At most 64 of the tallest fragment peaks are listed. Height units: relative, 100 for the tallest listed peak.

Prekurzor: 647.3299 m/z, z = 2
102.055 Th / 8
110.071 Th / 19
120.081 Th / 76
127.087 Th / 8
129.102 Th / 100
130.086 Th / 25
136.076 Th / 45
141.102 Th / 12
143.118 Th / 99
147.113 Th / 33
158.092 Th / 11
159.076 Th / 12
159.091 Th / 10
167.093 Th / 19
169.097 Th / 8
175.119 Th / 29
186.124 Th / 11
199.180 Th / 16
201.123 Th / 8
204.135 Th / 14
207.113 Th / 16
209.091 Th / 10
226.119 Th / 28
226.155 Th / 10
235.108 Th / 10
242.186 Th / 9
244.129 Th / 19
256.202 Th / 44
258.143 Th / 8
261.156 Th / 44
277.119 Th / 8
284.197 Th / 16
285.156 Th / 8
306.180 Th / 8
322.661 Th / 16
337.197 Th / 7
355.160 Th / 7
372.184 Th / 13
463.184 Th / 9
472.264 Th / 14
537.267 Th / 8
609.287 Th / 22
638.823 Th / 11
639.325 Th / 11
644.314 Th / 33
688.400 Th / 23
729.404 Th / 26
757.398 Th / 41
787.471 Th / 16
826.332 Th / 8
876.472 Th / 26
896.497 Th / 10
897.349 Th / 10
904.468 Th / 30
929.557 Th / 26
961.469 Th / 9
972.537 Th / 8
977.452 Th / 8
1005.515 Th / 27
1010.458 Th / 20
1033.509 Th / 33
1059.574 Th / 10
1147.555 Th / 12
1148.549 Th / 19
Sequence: RAPFD[Carbamidomethyl]LFENK
Estimated confidence: likely, 75%
Other contenders: [Carbamidomethyl]-RAPFDLFENK - unlikely, 10%
Measured neutral mass: 1292.645 Da
What each peak is under the best match:
mz,ion
147.113,y1
261.156,y2
537.267,y4
472.264,b4
644.314,b5
322.661,b5++
757.398,b6
904.468,b7
1033.509,b8
1147.555,b9
129.102,y1-H2O
130.086,y1-NH3
244.129,y2-NH3
372.184,y3-H2O
729.404,a6
876.472,a7
1005.515,a8
638.823,prec-NH3++
102.055,imm E
120.081,imm F
639.325,prec-NH3++ 13C

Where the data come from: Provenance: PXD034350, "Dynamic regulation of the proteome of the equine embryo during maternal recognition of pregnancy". The origin of the sample is Equus caballus. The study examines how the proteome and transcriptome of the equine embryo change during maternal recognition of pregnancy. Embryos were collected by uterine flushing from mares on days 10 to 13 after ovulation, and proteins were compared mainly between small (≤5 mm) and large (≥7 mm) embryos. Recorded for this sample: material: embryo (conceptus). The protease here was trypsin. Setup: Q Exactive HF, HCD.